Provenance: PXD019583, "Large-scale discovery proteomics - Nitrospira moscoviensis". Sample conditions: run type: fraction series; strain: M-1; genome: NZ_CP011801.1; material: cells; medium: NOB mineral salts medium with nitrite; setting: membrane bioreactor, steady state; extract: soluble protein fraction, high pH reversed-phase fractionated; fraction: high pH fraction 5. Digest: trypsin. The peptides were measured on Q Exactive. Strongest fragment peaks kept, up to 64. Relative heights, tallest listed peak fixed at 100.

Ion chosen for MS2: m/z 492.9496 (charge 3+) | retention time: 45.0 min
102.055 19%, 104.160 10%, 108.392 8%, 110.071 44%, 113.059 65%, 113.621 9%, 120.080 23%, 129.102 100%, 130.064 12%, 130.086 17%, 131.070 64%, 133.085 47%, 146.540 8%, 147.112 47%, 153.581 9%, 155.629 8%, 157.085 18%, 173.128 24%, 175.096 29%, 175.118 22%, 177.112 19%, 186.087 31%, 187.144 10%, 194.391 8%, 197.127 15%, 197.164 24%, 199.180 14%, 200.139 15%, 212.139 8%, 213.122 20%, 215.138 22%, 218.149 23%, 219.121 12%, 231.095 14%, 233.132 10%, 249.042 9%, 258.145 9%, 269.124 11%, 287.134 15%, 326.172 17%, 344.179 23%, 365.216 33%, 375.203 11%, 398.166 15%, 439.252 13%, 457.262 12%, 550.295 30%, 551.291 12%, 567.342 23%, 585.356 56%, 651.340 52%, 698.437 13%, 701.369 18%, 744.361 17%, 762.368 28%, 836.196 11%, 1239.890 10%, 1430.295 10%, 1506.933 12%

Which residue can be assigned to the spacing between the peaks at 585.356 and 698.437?
The gap amounts to 113.081; the matching residue is leucine or isoleucine (L/I) at residue mass 113.084.

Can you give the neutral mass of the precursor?
It is 1475.827 Da, since (m/z − 1.00728) × 3 gives that value.

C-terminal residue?
Lysine, written K.

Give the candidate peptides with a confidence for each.
KILTEIQTGQFAK
Probability: 0.99
Competing matches: none found

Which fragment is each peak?
y(1)+	147.112
y(2)+	218.149
y(3)+	365.216
y(5)+	550.295
y(6)+	651.340
y(6)++	326.172
b(5)+	585.356
b(6)+	698.437
y(1)-H2O+	129.102
y(1)-NH3+	130.086
y(2)-H2O+	200.139
y(7)-NH3+	762.368
b(5)-H2O+	567.342
int(QTG-H2O)	269.124
int(QTG)	287.134
int(LTE)	344.179
int(ILTE)	457.262
immonium E	102.055
immonium F	120.080

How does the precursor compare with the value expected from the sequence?
Theoretical m/z 492.9522; mass error -5.3 ppm.

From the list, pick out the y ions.
y1, y2, y3, y5 and y6.